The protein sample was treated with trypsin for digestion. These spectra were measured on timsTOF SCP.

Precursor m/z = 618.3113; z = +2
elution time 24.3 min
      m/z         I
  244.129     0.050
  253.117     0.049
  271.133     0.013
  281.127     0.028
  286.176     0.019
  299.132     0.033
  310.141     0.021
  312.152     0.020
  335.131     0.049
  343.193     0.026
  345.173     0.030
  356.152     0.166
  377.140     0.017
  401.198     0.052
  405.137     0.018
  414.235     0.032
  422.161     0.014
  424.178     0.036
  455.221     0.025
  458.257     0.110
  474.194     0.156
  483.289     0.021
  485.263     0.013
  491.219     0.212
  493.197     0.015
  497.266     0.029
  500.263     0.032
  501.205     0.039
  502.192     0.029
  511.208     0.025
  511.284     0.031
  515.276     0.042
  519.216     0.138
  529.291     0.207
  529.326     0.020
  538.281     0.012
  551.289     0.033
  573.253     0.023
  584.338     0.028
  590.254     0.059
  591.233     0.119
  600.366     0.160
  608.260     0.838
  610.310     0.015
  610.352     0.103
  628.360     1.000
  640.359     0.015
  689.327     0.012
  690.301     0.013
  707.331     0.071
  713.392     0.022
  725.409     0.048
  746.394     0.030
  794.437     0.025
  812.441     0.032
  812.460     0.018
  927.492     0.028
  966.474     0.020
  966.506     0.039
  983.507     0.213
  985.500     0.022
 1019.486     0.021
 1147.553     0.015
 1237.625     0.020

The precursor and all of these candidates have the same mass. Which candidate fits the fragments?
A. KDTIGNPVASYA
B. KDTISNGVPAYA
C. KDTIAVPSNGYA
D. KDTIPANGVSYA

Option: C; peptide: KDTIAVPSNGYA. Compare the matched b and y ions: 6 for A, 5 for B, 13 for C and 5 for D.

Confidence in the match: near certain, 99%
Explained peaks: 253.12 is y(2) | 310.14 is y(3) | 424.18 is y(4) | 511.21 is y(5) | 608.26 is y(6) | 707.33 is y(7) | 244.13 is b(2) | 345.17 is b(3) | 458.26 is b(4) | 529.29 is b(5) | 628.36 is b(6) | 725.41 is b(7) | 812.44 is b(8) | 983.51 is b(10) | 493.20 is y(5)-H2O | 590.25 is y(6)-H2O | 591.23 is y(6)-NH3 | 689.33 is y(7)-H2O | 690.30 is y(7)-NH3 | 511.28 is b(5)-H2O | 610.35 is b(6)-H2O | 794.44 is b(8)-H2O | 966.47 is b(10)-NH3 | 600.37 is a(6) | 299.13 is int(PSN) | 335.13 is int(NGY) | 356.15 is int(PSNG) | 401.20 is int(DTIA) | 422.16 is int(SNGY) | 519.22 is int(PSNGY)